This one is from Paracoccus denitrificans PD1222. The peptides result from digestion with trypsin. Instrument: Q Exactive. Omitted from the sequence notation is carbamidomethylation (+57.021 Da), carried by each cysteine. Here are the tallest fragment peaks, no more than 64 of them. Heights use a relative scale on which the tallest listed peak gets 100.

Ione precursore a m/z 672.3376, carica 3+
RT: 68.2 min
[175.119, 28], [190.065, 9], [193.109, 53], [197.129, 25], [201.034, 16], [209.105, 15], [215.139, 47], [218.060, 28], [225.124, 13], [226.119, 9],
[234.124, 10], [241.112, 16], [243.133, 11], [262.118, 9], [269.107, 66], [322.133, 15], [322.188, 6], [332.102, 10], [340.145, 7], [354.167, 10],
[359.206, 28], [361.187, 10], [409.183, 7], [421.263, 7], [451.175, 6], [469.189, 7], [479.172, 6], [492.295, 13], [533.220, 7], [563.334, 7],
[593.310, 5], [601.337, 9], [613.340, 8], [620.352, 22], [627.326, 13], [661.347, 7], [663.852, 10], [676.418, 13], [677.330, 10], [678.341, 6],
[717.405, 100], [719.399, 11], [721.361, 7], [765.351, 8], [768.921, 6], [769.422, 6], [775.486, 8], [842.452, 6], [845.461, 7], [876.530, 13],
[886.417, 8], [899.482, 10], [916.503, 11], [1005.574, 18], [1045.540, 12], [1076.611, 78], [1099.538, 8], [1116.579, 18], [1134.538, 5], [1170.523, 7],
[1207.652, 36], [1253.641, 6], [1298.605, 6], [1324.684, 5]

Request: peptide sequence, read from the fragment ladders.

Precursor m/z 672.3376, charge 3+, neutral mass 2013.991 Da.

y series from the C-terminal end, starting value H2O + H+ (19.018):
y1 175.119: +156.101 = R
y3 421.263: +246.144 = a gap that could be F + V
y4 492.295: +71.032 = A
y5 563.334: +71.039 = A
y6 620.352: +57.018 = G
y7 717.405: +97.053 = P
y8 845.461: +128.056 = Q
y9 916.503: +71.042 = A
y10 1045.540: +129.037 = E
y11 1116.579: +71.039 = A
y12 1253.641: +137.062 = H
y13 1324.684: +71.043 = A
MH+ - last y ion: 690.31 = an unread stretch

b fragments, read from the N-terminus, starting with one proton (1.007):
b2 218.060: +217.053 = a gap that could be C(+57.02) + G
b3 332.102: +114.042 = N
b4 479.172: +147.070 = F
b 1170.523: +691.351 = an unread stretch

Given the precursor mass, the b ion at 479.172 and the y ion at 1324.684 break bonds that are 212.15 apart: a gap that could be L/I + V

The steps fix [217.053]NF[212.15]AHAEAQPGAA[246.144]R, where a mass stands for residues that they leave open.

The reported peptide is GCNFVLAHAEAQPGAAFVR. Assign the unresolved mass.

GC(cam) accounts for the 217.053 gap (calc. 217.052).
VL accounts for the 212.15 gap (calc. 212.152).
FV accounts for the 246.144 gap (calc. 246.137).
Peptide mass: 2013.984 Da (calculated).

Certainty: 99%
Peak annotations:
y1: 175.119
a2: 190.065
b2: 218.060
int. PGA: 226.119
int. LAH: 322.188
b3: 332.102
y7^2: 359.206
int. NFV: 361.187
int. AHAE: 409.183
y3: 421.263
a4: 451.175
b4: 479.172
y4: 492.295
y5: 563.334
y6: 620.352
y12^2: 627.326
y7: 717.405
y15^2: 768.921
y15^2 M+1: 769.422
y16^2: 842.452
y8: 845.461
y17^2: 899.482
y9: 916.503
y10: 1045.540
y11: 1116.579
b11: 1170.523
y12: 1253.641
b12: 1298.605
y13: 1324.684